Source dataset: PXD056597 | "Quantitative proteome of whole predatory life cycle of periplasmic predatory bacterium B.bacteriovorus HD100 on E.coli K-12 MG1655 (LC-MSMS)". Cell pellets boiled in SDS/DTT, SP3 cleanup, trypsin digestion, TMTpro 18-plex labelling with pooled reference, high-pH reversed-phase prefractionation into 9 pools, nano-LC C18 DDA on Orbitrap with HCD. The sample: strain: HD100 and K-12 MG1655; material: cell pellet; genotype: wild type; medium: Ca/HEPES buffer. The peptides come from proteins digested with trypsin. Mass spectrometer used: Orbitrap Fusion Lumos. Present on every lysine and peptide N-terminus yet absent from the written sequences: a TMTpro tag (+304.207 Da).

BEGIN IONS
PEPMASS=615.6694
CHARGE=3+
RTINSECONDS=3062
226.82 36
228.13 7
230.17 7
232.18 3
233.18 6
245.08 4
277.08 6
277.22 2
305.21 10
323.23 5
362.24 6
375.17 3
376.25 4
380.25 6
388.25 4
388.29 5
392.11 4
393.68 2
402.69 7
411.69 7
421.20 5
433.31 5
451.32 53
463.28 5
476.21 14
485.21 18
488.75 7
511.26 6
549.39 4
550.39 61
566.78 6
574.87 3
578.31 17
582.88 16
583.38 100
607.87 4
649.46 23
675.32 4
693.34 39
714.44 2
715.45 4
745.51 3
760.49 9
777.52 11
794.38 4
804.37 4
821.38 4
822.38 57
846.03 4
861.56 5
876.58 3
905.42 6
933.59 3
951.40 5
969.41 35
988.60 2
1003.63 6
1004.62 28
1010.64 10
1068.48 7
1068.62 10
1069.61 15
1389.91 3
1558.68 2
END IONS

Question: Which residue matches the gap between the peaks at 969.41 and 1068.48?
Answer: The step is 99.07; valine (V) has residue mass 99.07 and matches it.

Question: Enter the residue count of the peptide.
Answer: Peptide length = 11 residues.

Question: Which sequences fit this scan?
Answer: GTDDEM(ox)VQVVK
Posterior probability: 99%

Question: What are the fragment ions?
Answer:
- 550.39: y2
- 822.38: b5
- 451.32: y1
- 693.34: b4
- 969.41: b6
- 649.46: y3
- 578.31: b3
- 777.52: y4
- 305.21: whole tag
- 760.49: y4-NH3
- 1068.48: b7
- 228.13: internal VQ
- 905.42: b6-CH4SO
- 277.08: internal EM(ox)
- 362.24: b1
- 463.28: b2
- 433.31: y1-H2O
- 951.40: b6-H2O
- 804.37: b5-H2O
- 794.38: a5
- 245.08: internal DE
- 675.32: b4-H2O
- 392.11: internal DEM(ox)
- 375.17: internal M(ox)VQ
- 876.58: y5

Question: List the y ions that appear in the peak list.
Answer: y1, y2, y3, y4 and y5.

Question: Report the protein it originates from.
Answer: Putative amidase (Bd2708, Q6MJR1), residues 285 to 295.

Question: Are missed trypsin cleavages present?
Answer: No missed cleavages.